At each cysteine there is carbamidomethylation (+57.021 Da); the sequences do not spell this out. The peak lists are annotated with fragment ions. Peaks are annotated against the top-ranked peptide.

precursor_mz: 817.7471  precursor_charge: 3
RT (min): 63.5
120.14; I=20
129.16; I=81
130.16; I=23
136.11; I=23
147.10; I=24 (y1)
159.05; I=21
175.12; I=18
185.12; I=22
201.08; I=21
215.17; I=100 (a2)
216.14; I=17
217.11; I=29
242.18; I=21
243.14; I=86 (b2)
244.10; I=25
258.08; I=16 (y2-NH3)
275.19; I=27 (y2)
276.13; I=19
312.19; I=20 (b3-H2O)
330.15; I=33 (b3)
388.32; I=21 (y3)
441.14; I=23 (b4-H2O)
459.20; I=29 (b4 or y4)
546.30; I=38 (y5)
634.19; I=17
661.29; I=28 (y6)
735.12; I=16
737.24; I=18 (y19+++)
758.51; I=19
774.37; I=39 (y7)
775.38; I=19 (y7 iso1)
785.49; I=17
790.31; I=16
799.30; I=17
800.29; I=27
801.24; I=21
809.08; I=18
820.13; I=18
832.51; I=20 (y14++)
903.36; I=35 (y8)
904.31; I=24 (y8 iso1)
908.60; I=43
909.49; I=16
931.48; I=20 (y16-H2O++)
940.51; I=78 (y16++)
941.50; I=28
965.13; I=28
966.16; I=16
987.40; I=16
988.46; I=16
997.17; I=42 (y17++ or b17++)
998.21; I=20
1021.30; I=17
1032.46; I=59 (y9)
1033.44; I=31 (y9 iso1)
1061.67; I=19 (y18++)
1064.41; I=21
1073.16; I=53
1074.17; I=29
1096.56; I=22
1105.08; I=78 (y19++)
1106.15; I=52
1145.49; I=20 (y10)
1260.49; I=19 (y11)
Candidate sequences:
1. LESEISEM[Oxidation]KQDIEELDSALKK [99%]
Modified residues: oxidation on M8
Elemental formula: C103H175N25O41S
Calculated mass: 2450.2098 Da
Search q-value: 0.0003
Residues whose order the peaks leave open: L1-E2, E4-I5, S6-E7, M8-Q10, S17-A18

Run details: Derived from Exaiptasia diaphana. Sample details: material: host tissue fraction (symbionts removed). Digestion of the proteins employed trypsin. Fragmentation: HCD; instrument: Orbitrap Fusion Lumos. Low-resolution MS/MS; allow 0.5 m/z on fragment masses.